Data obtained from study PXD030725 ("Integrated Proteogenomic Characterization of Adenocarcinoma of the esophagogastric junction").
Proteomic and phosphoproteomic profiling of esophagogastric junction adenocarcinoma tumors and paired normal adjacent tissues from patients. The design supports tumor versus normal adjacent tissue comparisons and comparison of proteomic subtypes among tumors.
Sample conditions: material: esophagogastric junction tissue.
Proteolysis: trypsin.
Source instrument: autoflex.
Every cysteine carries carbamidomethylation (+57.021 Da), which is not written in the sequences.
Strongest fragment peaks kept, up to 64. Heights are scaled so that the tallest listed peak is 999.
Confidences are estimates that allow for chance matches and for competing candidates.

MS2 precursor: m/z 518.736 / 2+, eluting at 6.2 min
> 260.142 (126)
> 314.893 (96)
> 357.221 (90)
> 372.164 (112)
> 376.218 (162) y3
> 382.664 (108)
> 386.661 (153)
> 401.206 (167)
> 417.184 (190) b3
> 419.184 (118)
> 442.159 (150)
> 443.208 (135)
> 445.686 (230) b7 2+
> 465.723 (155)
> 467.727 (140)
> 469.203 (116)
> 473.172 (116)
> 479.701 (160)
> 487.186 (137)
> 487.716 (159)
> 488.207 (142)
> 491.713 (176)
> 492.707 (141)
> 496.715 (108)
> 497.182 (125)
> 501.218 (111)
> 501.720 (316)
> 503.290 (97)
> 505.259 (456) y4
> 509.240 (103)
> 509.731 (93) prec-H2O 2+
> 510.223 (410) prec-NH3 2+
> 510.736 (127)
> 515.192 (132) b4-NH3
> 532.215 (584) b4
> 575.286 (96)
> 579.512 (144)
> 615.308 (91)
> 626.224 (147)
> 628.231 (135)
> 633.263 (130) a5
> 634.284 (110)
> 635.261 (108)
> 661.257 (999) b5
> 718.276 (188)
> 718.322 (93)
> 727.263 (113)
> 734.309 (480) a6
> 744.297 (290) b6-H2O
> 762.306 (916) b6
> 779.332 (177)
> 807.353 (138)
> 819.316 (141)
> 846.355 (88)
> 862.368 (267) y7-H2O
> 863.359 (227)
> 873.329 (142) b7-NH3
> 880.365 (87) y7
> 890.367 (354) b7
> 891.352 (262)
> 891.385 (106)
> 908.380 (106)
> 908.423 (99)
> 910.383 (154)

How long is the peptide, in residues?
Residues: 8.

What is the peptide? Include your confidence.
RMEDETQK (secure)

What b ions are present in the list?
b3, b4, b5, b6 and b7.

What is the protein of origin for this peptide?
Phosphatidylinositol transfer protein beta isoform (PITPNB, P48739), residues 245 to 252.

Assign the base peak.
m/z 661.257 is labelled b5, which refers to the first 5 residues (RMEDE), charge 1+.